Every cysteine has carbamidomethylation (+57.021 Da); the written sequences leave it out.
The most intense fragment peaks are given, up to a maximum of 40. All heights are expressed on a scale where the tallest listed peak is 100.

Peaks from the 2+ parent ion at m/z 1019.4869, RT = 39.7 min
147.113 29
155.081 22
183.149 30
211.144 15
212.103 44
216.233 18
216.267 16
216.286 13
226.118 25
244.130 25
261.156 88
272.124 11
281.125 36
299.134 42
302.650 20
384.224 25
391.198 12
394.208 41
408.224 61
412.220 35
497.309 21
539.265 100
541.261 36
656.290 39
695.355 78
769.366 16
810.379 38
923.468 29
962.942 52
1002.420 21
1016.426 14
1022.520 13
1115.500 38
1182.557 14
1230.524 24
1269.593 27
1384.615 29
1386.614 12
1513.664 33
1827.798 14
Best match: IPGGSIEDSCVLDGVMFNK
Posterior probability: 0.99
Modified residues: only the fixed ones
Elemental formula: C87H140N22O30S2
Intensity explained: 81%
Bond coverage: 15 of 18
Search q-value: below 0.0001
Species: Echinococcus multilocularis
Precursor neutral mass: 2036.959 Da
Marked peaks: [(147.113, "y1"), (261.156, "y2"), (408.224, "y3"), (539.265, "y4"), (695.355, "y6"), (810.379, "y7"), (923.468, "y8"), (1022.520, "y9"), (1182.557, "y10"), (1269.593, "y11"), (1384.615, "y12"), (1513.664, "y13"), (1827.798, "y17"), (962.942, "y18(2+)"), (211.144, "b2"), (412.220, "b5"), (769.366, "b8"), (1016.426, "b10"), (1115.500, "b11"), (244.130, "y2-NH3"), (391.198, "y3-NH3"), (394.208, "b5-H2O"), (183.149, "a2"), (384.224, "a5"), (155.081, "internal PG"), (212.103, "internal PGG"), (272.124, "internal DGV"), (299.134, "internal PGGS"), (541.261, "internal PGGSIE")]

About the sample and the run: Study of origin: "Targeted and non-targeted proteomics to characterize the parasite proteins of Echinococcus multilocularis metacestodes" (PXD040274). Sample organism: Echinococcus multilocularis. Vesicle tissue lysed in 8 M urea, reduced, alkylated, short SDS-PAGE, lane cut into five slices, in-gel trypsin digestion; nanoLC C18 40-min gradient on Q Exactive, data-dependent top-10 label-free acquisition. The sample: material: metacestode vesicle tissue; method: nanoLC C18, Q Exactive, data-dependent label-free. Digestion enzyme: trypsin. Fragmentation mode: HCD.